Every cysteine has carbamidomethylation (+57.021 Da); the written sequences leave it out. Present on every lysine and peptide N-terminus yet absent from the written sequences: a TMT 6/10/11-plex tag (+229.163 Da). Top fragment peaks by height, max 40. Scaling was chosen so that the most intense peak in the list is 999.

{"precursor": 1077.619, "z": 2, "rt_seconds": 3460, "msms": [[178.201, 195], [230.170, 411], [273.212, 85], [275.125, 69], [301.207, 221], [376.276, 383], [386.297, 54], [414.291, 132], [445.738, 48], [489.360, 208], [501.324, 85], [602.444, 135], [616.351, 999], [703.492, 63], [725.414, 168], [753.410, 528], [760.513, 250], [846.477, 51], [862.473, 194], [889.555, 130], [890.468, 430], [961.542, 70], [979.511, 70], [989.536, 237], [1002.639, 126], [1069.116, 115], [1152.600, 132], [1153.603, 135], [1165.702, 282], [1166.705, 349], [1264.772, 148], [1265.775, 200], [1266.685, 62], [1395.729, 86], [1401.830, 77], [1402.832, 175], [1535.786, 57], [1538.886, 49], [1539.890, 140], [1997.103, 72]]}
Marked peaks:
cleaved tag: 230.170
a1: 273.212
int HH: 275.125
b1: 301.207
y1: 376.276
a2: 386.297
b2: 414.291
y2: 489.360
b3: 501.324
y3: 602.444
b4: 616.351
y4: 703.492
a5: 725.414
b5: 753.410
y5: 760.513
a6: 862.473
y6: 889.555
b6: 890.468
a7: 961.542
b7: 989.536
y7: 1002.639
precursor-NH3^2+: 1069.116
b8: 1152.600
b8 M+1: 1153.603
y8: 1165.702
y8 M+1: 1166.705
y9: 1264.772
y9 M+1: 1265.775
y10: 1401.830
y11: 1538.886
Best candidate: ALSDHHVYLEGTLLK
Confidence: 0.99
Chemical formula: C93[13C]8H162N22[15N]2O27 | Calculated monoisotopic mass: 2153.2250 Da | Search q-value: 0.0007 | Neutral mass: 2153.223 Da

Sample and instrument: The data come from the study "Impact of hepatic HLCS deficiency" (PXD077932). This one is from Mus musculus. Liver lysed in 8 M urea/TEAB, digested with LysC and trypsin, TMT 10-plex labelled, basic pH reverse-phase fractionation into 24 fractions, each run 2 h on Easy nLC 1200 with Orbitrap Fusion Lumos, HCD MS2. Conditions of this sample: run type: fraction series; material: liver; genotype: Hlcs floxed; time: 24 h fasted; tmt mix: eGFP-injected control and iCre-injected Hlcs liver knockout; fraction: 7. Proteins were cut into peptides with trypsin. Fragmentation: HCD; instrument: Orbitrap Fusion Lumos.